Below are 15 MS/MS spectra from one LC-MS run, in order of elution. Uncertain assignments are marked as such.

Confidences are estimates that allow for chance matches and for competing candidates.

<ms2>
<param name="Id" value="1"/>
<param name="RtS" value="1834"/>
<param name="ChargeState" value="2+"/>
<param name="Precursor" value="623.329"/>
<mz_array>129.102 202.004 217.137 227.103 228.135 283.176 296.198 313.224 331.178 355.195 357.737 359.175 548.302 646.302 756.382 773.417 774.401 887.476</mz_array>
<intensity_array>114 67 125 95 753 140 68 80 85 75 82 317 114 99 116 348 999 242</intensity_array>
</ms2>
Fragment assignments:
548.302: y5
774.401: y7
887.476: y8
228.135: b3
359.175: b4
129.102: y1-H2O
756.382: y7-H2O
331.178: a4
227.103: int(PE)
355.195: int(PEK)
Putative peptide: GGIMLPEKSQ(deam)GK (confidence 0.80)
Precursor neutral mass: 1244.643 Da

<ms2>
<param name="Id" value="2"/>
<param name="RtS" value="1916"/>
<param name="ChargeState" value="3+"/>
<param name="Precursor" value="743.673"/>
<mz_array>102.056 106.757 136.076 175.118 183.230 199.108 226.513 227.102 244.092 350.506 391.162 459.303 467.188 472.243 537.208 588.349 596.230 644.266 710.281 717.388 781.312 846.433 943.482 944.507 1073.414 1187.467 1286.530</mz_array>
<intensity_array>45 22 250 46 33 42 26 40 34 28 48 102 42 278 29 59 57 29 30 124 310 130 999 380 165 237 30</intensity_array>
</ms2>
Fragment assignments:
175.118: y1
459.303: y4
588.349: y5
717.388: y6
846.433: y7
943.482: y8
472.243: y8++
467.188: b4
596.230: b5
710.281: b6
781.312: b7
391.162: b7++
1073.414: b9
537.208: b9++
1187.467: b10
1286.530: b11
199.108: int(PE-CO)
227.102: int(PE)
244.092: int(EN)
102.056: E immonium
136.076: Y immonium
Putative peptide: (+26)-SSEHENAYENVPEEEGKVR (confidence 0.85)
Matched intensity: 86% | From protein: PDZK1-interacting protein 1 (PDZK1IP1, Q13113) | Precursor neutral mass: 2227.997 Da

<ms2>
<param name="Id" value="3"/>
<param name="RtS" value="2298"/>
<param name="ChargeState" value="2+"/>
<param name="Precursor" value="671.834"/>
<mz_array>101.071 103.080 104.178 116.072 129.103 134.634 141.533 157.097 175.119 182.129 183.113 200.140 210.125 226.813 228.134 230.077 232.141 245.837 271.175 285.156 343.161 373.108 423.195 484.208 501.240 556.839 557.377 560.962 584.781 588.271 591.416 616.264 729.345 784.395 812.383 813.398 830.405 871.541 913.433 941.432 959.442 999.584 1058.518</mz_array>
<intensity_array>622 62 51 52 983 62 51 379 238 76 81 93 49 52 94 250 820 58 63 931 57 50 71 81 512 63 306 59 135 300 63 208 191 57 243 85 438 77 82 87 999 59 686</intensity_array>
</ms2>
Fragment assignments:
175.119: y1
232.141: y2
501.240: y5
616.264: y6
729.345: y7
830.405: y8
959.442: y9
1058.518: y10
157.097: b2
285.156: b3
484.208: y5-NH3
812.383: y8-H2O
941.432: y9-H2O
584.781: y11-H2O++
129.103: a2
200.140: int(VQ-CO)
228.134: int(VQ)
230.077: int(GDG)
101.071: Q immonium
Putative peptide: GVQVETIS(fo)PGDGR (confidence 0.85)
Matched intensity: 80% | From protein: Peptidyl-prolyl cis-trans isomerase FKBP1A (FKBP1A, P62942) | Precursor neutral mass: 1341.653 Da

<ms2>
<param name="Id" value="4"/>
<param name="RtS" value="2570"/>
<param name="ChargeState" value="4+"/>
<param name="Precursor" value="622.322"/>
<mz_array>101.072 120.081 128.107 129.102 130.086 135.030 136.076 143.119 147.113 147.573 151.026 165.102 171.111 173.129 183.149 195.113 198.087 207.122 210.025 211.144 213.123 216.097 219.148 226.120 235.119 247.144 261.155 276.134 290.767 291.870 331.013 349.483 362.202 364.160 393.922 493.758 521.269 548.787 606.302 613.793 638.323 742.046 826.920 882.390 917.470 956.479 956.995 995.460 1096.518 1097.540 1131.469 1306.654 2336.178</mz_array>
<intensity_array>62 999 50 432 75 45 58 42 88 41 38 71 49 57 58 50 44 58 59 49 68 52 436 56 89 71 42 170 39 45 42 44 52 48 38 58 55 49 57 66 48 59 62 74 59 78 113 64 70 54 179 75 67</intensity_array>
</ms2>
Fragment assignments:
147.113: y1
261.155: y2
362.202: y3
882.390: y7
995.460: y8
1096.518: y9
1306.654: y11
956.479: y16++
247.144: b2
917.470: b16++
129.102: y1-H2O
130.086: y1-NH3
219.148: a2
183.149: int(LP-CO)
198.087: int(QS-H2O)
207.122: int(PH-CO)
211.144: int(LP)
216.097: int(QS)
235.119: int(PH)
276.134: int(FQ)
364.160: int(PHE)
101.072: Q immonium
120.081: F immonium
136.076: Y immonium
Putative peptide: VFQSLPHENKPLTLS(fo)NYQTNK (confidence 0.85)
Matched intensity: 66% | From protein: Cystatin-B (CSTB, P04080) | Precursor neutral mass: 2485.259 Da

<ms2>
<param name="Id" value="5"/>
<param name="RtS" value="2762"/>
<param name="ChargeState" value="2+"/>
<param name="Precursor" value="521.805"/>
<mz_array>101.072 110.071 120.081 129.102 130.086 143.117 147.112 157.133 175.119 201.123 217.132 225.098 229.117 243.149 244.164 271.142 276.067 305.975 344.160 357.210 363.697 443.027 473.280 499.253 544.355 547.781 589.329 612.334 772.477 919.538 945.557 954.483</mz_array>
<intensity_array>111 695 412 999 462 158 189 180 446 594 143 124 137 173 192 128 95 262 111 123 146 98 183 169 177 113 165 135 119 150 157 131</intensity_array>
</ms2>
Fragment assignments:
175.119: y1
544.355: y4
772.477: y6
919.538: y7
271.142: b2
499.253: b4
612.334: b5
243.149: a2
101.072: Q immonium
120.081: F immonium
Putative peptide: (+26)-PFLDIQKR (confidence 0.80)
Precursor neutral mass: 1041.595 Da

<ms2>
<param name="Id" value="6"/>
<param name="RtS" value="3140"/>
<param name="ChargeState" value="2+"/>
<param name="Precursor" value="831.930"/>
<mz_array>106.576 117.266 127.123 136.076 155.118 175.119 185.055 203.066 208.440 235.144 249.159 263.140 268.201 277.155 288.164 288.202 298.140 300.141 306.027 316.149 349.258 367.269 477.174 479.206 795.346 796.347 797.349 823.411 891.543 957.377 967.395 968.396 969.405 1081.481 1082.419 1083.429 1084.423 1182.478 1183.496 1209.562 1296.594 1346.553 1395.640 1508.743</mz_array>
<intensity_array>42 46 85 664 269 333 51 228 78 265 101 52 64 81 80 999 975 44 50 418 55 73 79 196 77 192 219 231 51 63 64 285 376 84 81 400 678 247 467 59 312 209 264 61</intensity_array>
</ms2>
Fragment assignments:
175.119: y1
823.411: y6
1081.481: y8
1209.562: y9
1296.594: y10
1395.640: y11
1508.743: y12
155.118: b1
268.201: b2
367.269: b3
349.258: b3-H2O
127.123: a1
Putative peptide: (+26)-KLVSQEEMEFIQR (confidence 0.85)
Matched intensity: 19% | From protein: Alpha-ketoglutarate dehydrogenase component 4 (KGD4, P82909) | Precursor neutral mass: 1661.845 Da

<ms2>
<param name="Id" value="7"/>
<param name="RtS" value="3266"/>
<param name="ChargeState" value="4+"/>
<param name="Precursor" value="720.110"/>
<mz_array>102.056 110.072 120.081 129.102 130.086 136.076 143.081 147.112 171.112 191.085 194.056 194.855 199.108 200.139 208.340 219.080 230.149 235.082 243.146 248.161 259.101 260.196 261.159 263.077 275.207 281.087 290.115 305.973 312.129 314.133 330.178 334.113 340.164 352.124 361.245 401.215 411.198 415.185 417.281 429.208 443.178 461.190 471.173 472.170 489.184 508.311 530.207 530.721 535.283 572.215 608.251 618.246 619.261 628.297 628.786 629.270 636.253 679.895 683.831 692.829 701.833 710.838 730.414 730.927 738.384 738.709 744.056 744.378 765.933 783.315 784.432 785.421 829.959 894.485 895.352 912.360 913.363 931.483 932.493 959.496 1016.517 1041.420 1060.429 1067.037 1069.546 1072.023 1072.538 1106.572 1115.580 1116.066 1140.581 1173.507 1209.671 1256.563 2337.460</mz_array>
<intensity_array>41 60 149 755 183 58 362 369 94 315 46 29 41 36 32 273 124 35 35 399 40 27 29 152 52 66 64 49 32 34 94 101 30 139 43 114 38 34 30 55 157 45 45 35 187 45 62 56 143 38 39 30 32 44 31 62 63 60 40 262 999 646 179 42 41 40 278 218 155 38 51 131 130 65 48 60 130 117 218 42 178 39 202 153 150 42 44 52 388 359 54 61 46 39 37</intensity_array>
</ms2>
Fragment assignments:
147.112: y1
275.207: y2
417.281: y4
679.895: y12++
730.414: y13++
765.933: y14++
829.959: y15++
894.485: y16++
1016.517: y18++
1067.037: y19++
1115.580: y20++
744.056: y20+++
219.080: b2
290.115: b3
129.102: y1-H2O
130.086: y1-NH3
1106.572: y20-H2O++
530.207: b7-H2O
629.270: b8-H2O
191.085: a2
259.101: int(SGGG)
314.133: int(PTD)
443.178: int(PTDE)
572.215: int(PTDEE)
102.056: E immonium
Putative peptide: SMASGGGVPTDEEQATGLEREIMLAAKK as its M+1 isotope (confidence 0.90)
Matched intensity: 35% | From protein: Cytochrome c oxidase subunit 5B, mitochondrial (COX5B, P10606) | Precursor neutral mass: 2876.411 Da (M+1 peak)

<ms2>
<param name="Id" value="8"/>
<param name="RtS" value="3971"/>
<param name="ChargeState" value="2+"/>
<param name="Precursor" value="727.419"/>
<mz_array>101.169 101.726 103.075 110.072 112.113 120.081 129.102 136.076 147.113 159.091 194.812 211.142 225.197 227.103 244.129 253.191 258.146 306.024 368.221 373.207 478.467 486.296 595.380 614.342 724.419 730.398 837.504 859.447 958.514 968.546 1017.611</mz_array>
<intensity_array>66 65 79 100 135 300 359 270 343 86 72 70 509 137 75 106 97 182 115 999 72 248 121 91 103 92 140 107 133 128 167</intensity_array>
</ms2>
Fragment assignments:
147.113: y1
373.207: y3
486.296: y4
859.447: y7
958.514: y8
253.191: b2
368.221: b3
595.380: b5
724.419: b6
837.504: b7
968.546: b8
129.102: y1-H2O
258.146: y2-H2O
112.113: a1
225.197: a2
211.142: int(LP)
227.103: int(PE)
244.129: int(DK)
Putative peptide: (+26)-LLDKVELMLPEK (confidence 0.85)
Matched intensity: 70% | From protein: Mitochondrial pyruvate carrier 2 (MPC2, O95563) | Precursor neutral mass: 1452.823 Da

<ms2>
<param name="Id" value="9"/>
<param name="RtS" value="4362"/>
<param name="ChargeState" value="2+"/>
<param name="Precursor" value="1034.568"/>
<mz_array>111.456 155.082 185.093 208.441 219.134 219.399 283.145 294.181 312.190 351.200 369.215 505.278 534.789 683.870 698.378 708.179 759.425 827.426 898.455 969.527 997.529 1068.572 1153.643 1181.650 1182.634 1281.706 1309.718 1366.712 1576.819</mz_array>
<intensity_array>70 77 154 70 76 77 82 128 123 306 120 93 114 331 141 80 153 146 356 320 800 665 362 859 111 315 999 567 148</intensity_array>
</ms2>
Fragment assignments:
219.134: y2
759.425: y8
698.378: b6
827.426: b7
898.455: b8
997.529: b9
1068.572: b10
534.789: b10++
1181.650: b11
1309.718: b12
683.870: b13++
1153.643: y12-NH3
155.082: int(GP)
294.181: int(PLT-H2O)
312.190: int(PLT)
369.215: int(GPLT)
Putative peptide: (ac)-GSRIEIEAVAIQGPLTTASL (confidence 0.35)
Precursor neutral mass: 2067.121 Da

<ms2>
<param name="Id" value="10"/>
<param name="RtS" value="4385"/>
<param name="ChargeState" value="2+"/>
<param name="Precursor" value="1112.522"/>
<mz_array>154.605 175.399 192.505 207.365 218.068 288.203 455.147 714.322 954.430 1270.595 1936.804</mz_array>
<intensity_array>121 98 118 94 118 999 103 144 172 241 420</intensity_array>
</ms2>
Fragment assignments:
288.203: y2
954.430: y8
714.322: b6
1270.595: b11
1936.804: b17
Putative peptide: C(pyrocam)SVIRDSLLQDGEFSMDLR (confidence 0.35)
Precursor neutral mass: 2223.029 Da

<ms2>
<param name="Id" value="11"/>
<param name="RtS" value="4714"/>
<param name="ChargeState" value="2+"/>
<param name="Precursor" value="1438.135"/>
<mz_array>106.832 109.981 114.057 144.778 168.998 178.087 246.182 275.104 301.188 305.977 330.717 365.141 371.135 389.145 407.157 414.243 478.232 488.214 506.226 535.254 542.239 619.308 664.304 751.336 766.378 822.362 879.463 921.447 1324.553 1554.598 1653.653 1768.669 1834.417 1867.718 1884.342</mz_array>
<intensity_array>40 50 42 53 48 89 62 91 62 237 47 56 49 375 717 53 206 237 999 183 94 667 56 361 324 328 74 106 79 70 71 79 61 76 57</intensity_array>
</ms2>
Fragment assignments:
246.182: y2
535.254: y4
664.304: y5
751.336: y6
822.362: y7
921.447: y8
1324.553: y11
1554.598: y13
1653.653: y14
407.157: b3
506.226: b4
619.308: b5
766.378: b6
879.463: b7
275.104: b2-H2O
389.145: b3-H2O
488.214: b4-H2O
178.087: a1
478.232: a4
Putative peptide: (ac)-YSNVIFLEVDVDDC(cam)QDVASEC(cam)EVK (confidence 0.90)
Matched intensity: 82% | From protein: Thioredoxin (TXN, P10599) | Precursor neutral mass: 2874.255 Da

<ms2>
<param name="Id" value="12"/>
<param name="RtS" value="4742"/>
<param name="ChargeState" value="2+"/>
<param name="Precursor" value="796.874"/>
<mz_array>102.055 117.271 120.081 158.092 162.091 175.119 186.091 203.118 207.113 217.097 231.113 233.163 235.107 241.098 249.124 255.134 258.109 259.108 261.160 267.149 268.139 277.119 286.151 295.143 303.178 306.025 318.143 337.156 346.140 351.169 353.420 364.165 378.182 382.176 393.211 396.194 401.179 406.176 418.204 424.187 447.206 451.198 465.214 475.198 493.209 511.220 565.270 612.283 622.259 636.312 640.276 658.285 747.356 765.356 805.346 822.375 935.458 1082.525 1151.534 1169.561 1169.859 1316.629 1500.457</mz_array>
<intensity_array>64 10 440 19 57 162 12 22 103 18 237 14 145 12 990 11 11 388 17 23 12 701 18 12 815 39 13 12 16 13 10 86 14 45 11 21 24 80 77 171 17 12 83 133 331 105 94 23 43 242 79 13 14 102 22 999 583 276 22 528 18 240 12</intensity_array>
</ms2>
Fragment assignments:
175.119: y1
303.178: y3
418.204: y4
565.270: y5
636.312: y6
765.356: y7
822.375: y8
935.458: y9
1082.525: y10
1169.561: y11
1316.629: y12
277.119: b2
424.187: b3
511.220: b4
658.285: b5
158.092: y1-NH3
286.151: y3-NH3
401.179: y4-NH3
805.346: y8-NH3
259.108: b2-H2O
406.176: b3-H2O
493.209: b4-H2O
640.276: b5-H2O
102.055: a1
249.124: a2
396.194: a3
207.113: int(FS-CO)
217.097: int(FS-H2O)
233.163: int(FL-CO)
235.107: int(FS)
258.109: int(GEA)
261.160: int(FL)
267.149: int(FF-CO)
295.143: int(FF)
364.165: int(FFS-H2O)
382.176: int(FFS)
120.081: F immonium
Putative peptide: (ac)-SFFSFLGEAFDGAR (confidence 0.90)
Matched intensity: 90% | Precursor neutral mass: 1591.733 Da

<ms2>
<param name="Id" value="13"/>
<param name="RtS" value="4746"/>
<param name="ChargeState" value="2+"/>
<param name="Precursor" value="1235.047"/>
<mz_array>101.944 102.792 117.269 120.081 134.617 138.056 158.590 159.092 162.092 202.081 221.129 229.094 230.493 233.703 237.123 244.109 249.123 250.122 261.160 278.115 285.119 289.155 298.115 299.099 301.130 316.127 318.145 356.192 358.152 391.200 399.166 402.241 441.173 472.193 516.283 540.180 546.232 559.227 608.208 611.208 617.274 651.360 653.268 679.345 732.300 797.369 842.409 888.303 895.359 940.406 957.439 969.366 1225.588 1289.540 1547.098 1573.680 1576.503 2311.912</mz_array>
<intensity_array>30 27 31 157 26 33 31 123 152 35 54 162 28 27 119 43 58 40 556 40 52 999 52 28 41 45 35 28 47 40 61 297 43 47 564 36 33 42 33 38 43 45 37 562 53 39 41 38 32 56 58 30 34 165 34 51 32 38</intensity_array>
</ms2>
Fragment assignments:
237.123: y2
289.155: b2
402.241: b3
516.283: b4
679.345: b5
842.409: b6
957.439: b7
1289.540: b10
940.406: b7-NH3
261.160: a2
202.081: int(NS)
221.129: int(TF-CO)
229.094: int(NN)
244.109: int(GW)
249.123: int(TF)
278.115: int(NY)
298.115: int(NNS-H2O)
301.130: int(WN)
316.127: int(NNS)
356.192: int(AANV)
358.152: int(GWN)
391.200: int(YIN)
472.193: int(GWNN)
540.180: int(YDM(ox)N)
120.081: F immonium
159.092: W immonium
Putative peptide: (+26)-VYINYYDM(ox)NAANVGWNNSTFA (confidence 0.40)
Precursor neutral mass: 2468.079 Da

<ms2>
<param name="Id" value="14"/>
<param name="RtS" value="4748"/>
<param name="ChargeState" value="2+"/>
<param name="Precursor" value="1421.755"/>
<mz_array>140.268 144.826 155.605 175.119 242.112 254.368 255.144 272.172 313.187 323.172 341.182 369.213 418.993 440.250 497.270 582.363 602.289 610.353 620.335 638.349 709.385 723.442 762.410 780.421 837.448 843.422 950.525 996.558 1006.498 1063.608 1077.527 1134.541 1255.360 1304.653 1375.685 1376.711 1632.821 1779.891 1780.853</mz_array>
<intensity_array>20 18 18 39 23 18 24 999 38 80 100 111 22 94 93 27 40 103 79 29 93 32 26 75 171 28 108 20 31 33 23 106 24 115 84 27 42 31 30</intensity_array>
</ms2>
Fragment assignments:
175.119: y1
272.172: y2
602.289: y5
843.422: y7
1006.498: y8
1077.527: y9
1134.541: y10
1304.653: y12
1375.685: y13
1632.821: y16
1779.891: y17
242.112: b3
341.182: b4
638.349: b7
709.385: b8
780.421: b9
837.448: b10
950.525: b11
1063.608: b12
255.144: y2-NH3
323.172: b4-H2O
620.335: b7-H2O
762.410: b9-H2O
313.187: a4
610.353: a7
369.213: int(PSLA)
440.250: int(PSLAA)
497.270: int(PSLAAG)
Putative peptide: (+26)-AGSVPSLAAGLLFGSLAGLGAYQLSQDPR (confidence 0.90)
Matched intensity: 92% | From protein: Transmembrane protein 14C (TMEM14C, Q9P0S9) | Precursor neutral mass: 2841.495 Da

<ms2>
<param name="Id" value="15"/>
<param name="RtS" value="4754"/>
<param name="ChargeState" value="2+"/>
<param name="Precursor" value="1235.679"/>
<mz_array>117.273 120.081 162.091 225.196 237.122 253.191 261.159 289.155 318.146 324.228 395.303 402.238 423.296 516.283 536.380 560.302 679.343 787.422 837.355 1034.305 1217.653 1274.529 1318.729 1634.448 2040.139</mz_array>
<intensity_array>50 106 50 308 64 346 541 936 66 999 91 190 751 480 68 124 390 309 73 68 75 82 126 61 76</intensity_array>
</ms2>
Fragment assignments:
261.159: y2
560.302: y5
787.422: y8
1318.729: y13
253.191: b2
324.228: b3
423.296: b4
536.380: b5
225.196: a2
395.303: a4
120.081: F immonium
Putative peptide: (+26)-LIAVIGDEDTVTGFLLGGIGELNK (confidence 0.40)
Precursor neutral mass: 2469.343 Da

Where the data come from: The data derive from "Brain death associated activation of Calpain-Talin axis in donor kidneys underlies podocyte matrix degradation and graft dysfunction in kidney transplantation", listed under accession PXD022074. The sample was prepared from Homo sapiens. The study asks whether proteolytic degradation of podocyte cytoskeletal proteins in kidneys donated after brain death relates to post-transplant graft dysfunction. Pooled donor kidney biopsies from suboptimal and good outcome groups were separated by SDS-PAGE, and gel lanes were cut into slices for protein topography and migration analysis (PROTOMAP). Each pool was run in two aliquot lanes. Experimental condition: run type: fraction series; material: kidney cortex biopsy, pooled; fraction: gel slice 23. The protease used was trypsin. For these measurements the instrument was Q Exactive HF.